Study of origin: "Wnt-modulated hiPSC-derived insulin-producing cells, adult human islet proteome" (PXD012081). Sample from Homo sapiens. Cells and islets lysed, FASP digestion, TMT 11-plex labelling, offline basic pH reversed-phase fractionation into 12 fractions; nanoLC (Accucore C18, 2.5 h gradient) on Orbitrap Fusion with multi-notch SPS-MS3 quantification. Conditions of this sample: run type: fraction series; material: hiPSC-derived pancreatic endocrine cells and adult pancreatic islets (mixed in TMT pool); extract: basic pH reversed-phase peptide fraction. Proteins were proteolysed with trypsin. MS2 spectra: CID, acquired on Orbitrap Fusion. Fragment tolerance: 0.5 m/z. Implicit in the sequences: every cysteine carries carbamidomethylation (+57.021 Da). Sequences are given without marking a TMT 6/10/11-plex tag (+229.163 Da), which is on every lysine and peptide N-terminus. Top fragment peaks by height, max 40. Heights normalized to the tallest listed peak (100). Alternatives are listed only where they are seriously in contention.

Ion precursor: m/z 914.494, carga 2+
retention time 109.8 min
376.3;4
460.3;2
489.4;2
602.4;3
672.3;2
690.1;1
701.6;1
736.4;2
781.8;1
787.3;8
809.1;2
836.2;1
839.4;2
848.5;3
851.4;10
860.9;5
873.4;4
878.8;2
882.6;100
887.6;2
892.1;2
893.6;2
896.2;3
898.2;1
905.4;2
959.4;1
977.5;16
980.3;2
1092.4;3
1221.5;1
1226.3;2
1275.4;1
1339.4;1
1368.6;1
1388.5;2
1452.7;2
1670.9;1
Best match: TEM(+15.99)EN(+0.98)EFVLIK [99%]
Mods: oxidation on M3 and deamidation on N5 | Theoretical neutral mass: 1826.9741 Da | Explained intensity: 22% | Bond coverage: 6 of 10 | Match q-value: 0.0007 | From protein: Keratin, type II cytoskeletal 8 (KRT8, P05787) | Location: 187-197 | Protein's organism: Homo sapiens | Measured neutral mass: 1826.973 Da | Residues whose order the peaks leave open: T1-N5
Fragment matches:
376.3;4 <y1>
460.3;2 <none>
489.4;2 <y2>
602.4;3 <y3>
672.3;2 <none>
690.1;1 <none>
701.6;1 <y4>
736.4;2 <none>
781.8;1 <none>
787.3;8 <none>
809.1;2 <none>
836.2;1 <none>
839.4;2 <none>
848.5;3 <y5>
851.4;10 <b5>
860.9;5 <none>
873.4;4 <none>
878.8;2 <none>
882.6;100 <none>
887.6;2 <none>
892.1;2 <none>
893.6;2 <none>
896.2;3 <none>
898.2;1 <none>
905.4;2 <precursor-18(2+)>
959.4;1 <none>
977.5;16 <y6>
980.3;2 <none>
1092.4;3 <none>
1221.5;1 <none>
1226.3;2 <none>
1275.4;1 <none>
1339.4;1 <none>
1368.6;1 <none>
1388.5;2 <none>
1452.7;2 <b10>
1670.9;1 <none>